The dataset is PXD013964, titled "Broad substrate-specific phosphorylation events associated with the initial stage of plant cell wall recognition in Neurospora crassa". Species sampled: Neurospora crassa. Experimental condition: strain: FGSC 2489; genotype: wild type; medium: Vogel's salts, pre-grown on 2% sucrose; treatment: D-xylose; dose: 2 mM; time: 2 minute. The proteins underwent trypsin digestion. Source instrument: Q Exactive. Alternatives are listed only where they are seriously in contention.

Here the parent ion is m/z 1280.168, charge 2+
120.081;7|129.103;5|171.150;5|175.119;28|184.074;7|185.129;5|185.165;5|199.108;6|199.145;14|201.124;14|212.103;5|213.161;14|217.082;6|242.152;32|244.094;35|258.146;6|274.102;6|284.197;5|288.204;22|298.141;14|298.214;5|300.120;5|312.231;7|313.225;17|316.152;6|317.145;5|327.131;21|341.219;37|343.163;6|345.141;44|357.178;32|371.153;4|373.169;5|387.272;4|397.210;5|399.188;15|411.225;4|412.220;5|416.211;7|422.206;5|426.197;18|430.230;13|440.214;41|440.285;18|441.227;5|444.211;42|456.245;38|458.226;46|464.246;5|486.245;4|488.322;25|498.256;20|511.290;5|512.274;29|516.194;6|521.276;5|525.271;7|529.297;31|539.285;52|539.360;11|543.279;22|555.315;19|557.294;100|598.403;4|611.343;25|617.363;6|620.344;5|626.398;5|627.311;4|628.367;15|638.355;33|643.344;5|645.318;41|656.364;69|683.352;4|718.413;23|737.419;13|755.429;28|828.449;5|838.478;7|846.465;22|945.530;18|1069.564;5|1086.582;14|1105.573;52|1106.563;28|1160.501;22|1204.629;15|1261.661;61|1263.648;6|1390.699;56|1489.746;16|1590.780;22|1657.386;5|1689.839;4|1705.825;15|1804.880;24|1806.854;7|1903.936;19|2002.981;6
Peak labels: 175.119 [y1]; 288.204 [y2]; 387.272 [y3]; 488.322 [y4]; 617.363 [y5]; 718.413 [y6]; 846.465 [y7]; 945.530 [y8]; 1105.573 [y9]; 1204.629 [y10]; 1261.661 [y11]; 1390.699 [y12]; 1489.746 [y13]; 1705.825 [y15]; 1804.880 [y16]; 201.124 [b2]; 316.152 [b3]; 373.169 [b4]; 444.211 [b5]; 557.294 [b6]; 656.364 [b7]; 755.429 [b8]; 828.449 [y7-H2O]; 298.141 [b3-H2O]; 426.197 [b5-H2O]; 539.285 [b6-H2O]; 638.355 [b7-H2O]; 737.419 [b8-H2O]; 529.297 [a6]; 628.367 [a7]; 171.150 [int VV-CO]; 185.129 [int AL]; 185.165 [int LV-CO]; 199.145 [int VV]; 213.161 [int LV]; 217.082 [int TD]; 242.152 [int GAL]; 244.094 [int DGA]; 274.102 [int TDG]; 284.197 [int ALV]; 298.214 [int VVV]; 312.231 [int LVV]; 341.219 [int GALV]; 345.141 [int TDGA]; 357.178 [int DGAL]; 458.226 [int VQTE]
Possible identities: {"VTDGALVVVDTVEGVC(+57.02)VQTETVLR": "99%"}
Chemical formula: C109H187N29O39S; Share of listed intensity explained: 65%; Bonds covered: 21 of 23; From protein: Elongation factor 2 (cot-3, Q96X45); Protein's organism: Neurospora crassa; Neutral mass: 2558.321 Da; Stretches of unproven order: V1-T2, D10-T11